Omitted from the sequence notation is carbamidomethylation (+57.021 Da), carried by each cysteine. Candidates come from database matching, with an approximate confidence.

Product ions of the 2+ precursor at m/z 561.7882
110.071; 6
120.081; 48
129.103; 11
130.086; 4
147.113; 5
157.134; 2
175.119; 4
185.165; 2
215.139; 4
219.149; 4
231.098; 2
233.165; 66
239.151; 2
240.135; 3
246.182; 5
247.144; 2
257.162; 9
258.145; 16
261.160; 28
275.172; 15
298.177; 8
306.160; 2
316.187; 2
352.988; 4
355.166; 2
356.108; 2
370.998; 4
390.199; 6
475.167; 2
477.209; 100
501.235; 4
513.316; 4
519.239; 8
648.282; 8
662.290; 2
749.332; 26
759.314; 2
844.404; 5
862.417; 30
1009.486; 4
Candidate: LFLTEEDQK
Probability correct: 99%
Error: +1.2 ppm | Intensity explained: 65% | From protein: Transient receptor potential cation channel subfamily M member 7 (TRPM7, Q96QT4) | Position in protein: 1160-1168 | Taxon: Homo sapiens | Residues whose order the peaks leave open: none
Fragment matches: 147.113 y_1, 275.172 y_2, 390.199 y_3, 519.239 y_4, 648.282 y_5, 749.332 y_6, 862.417 y_7, 1009.486 y_8, 261.160 b_2, 129.103 y_1-H2O, 130.086 y_1-NH3, 257.162 y_2-H2O, 258.145 y_2-NH3, 501.235 y_4-H2O, 844.404 y_7-H2O, 233.165 a_2, 215.139 internal LT, 231.098 internal TE, 475.167 internal TEED, 120.081 Imm-F

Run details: Sampled organism(s): Homo sapiens. The protein sample was treated with trypsin for digestion. Fragmentation type: HCD.